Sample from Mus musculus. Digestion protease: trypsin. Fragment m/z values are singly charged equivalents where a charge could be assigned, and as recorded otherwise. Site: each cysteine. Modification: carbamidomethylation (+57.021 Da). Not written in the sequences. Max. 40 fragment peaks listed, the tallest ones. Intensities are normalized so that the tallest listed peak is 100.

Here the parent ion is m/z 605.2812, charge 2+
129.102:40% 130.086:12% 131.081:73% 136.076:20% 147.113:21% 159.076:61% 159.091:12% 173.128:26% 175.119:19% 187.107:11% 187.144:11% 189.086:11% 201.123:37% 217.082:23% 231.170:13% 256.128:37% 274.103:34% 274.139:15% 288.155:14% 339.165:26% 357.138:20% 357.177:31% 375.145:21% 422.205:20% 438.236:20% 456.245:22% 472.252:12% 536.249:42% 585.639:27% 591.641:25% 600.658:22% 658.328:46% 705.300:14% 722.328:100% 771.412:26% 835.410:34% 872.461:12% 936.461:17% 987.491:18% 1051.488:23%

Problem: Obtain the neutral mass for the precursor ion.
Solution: M = (m/z − 1.00728) × 2 = 1208.548 Da.

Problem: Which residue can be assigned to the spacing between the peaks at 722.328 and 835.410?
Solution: Delta = 113.082; match: leucine or isoleucine (L/I) (residue mass 113.084).

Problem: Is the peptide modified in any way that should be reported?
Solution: Yes, namely oxidation on M8.

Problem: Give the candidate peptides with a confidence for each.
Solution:
- SADTLWNM[Oxidation]QK (high)

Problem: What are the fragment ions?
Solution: {"y1-H2O": 129.102, "y1-NH3": 130.086, "a2": 131.081, "y1": 147.113, "b2": 159.076, "immonium W": 159.091, "int DT-CO": 189.086, "int DT": 217.082, "b3": 274.103, "b4-H2O": 357.138, "b4": 375.145, "y3": 422.205, "y4-CH4SO": 472.252, "y4": 536.249, "y5-CH4SO": 658.328, "y5-NH3": 705.300, "y5": 722.328, "y6-CH4SO": 771.412, "y6": 835.410, "y7-CH4SO": 872.461, "y7": 936.461, "y8-CH4SO": 987.491, "y8": 1051.488}

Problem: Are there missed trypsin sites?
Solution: Zero missed sites.

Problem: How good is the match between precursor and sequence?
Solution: The error is -1.4 ppm, given a calculated m/z of 605.2821.

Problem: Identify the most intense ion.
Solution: m/z 722.328 is assigned as y5, that is, the last 5 residues (WNMQK), charge 1+.